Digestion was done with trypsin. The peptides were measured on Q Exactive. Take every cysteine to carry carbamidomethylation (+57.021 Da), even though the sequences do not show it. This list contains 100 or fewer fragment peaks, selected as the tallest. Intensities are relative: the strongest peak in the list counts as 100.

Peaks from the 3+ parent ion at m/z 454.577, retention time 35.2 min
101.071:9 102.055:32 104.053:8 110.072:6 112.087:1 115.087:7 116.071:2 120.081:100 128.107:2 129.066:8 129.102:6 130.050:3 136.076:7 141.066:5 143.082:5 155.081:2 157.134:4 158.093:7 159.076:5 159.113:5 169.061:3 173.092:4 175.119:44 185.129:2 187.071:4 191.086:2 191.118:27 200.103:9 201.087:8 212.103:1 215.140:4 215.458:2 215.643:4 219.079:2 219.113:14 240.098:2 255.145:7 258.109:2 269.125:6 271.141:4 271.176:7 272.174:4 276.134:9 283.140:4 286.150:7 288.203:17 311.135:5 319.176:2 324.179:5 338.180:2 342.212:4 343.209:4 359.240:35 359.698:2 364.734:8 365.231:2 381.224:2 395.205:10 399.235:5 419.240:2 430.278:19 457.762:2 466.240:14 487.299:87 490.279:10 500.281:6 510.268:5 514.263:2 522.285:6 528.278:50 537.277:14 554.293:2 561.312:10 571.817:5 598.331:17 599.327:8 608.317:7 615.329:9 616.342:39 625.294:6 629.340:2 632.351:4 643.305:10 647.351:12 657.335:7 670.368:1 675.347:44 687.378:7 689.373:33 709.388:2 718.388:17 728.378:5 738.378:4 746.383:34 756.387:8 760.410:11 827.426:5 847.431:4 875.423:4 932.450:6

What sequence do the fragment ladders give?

The precursor m/z of 454.577 at charge 3+ translates to a neutral mass of 1360.709 Da.

The y series goes from the C-terminus, and its starting value is water plus a proton (19.018):
y1 175.119: +156.101 = R
y2 288.203: +113.084 = L/I
y3 359.240: +71.037 = A
y4 430.278: +71.038 = A
y5 487.299: +57.021 = G
y6 616.342: +129.043 = E
y7 687.378: +71.036 = A
From the last y ion to the intact peptide (MH+): 674.34 = residues not identified by this step

The b series is read from the N-terminus and starts from a proton (1.007):
b2 286.150: +285.143 = possibly E + R, or V + W
b3 399.235: +113.085 = L/I
b4 528.278: +129.043 = E
b5 675.347: +147.069 = F
b6 746.383: +71.036 = A
b7 875.423: +129.040 = E
b8 932.450: +57.027 = G

From these steps alone: <gap 285.143>LEFAEGAALR. L is written for L/I.

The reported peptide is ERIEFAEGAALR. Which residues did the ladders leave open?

ER accounts for the 285.143 gap (calc. 285.144).
The peptide's calculated mass is 1360.710 Da.

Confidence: 0.99
Peak labels:
101.071  internal GA-CO
102.055  a1
112.087  R-NH3 immonium
115.087  internal AA-CO
120.081  F immonium
129.066  internal GA
143.082  internal AA
157.134  internal AL-CO
158.093  y1-NH3
159.076  internal EG-CO
169.061  internal EG-H2O
173.092  internal AE-CO
175.119  y1
185.129  internal AL
187.071  internal EG
191.118  b3-H2O++
200.103  internal GAA
201.087  internal AE
215.643  y4++
240.098  internal AEG-H2O
258.109  internal AEG
269.125  b2-NH3
271.176  y2-NH3
286.150  b2
288.203  y2
338.180  b5++
342.212  y3-NH3
359.240  y3
381.224  b3-H2O
399.235  b3
430.278  y4
487.299  y5
500.281  a4
510.268  b4-H2O
528.278  b4
598.331  y6-H2O
616.342  y6
647.351  a5
657.335  b5-H2O
675.347  b5
687.378  y7
718.388  a6
728.378  b6-H2O
746.383  b6
847.431  a7
875.423  b7
932.450  b8
Further peaks fit a co-eluting peptide: FAGAAAFPR, 2+, precursor 454.25. Ions: b2 219.113, y2 272.174, b3 276.134, y3 419.240, y4 490.279, y5 561.312, y6 632.351, y7 689.373, y8 760.410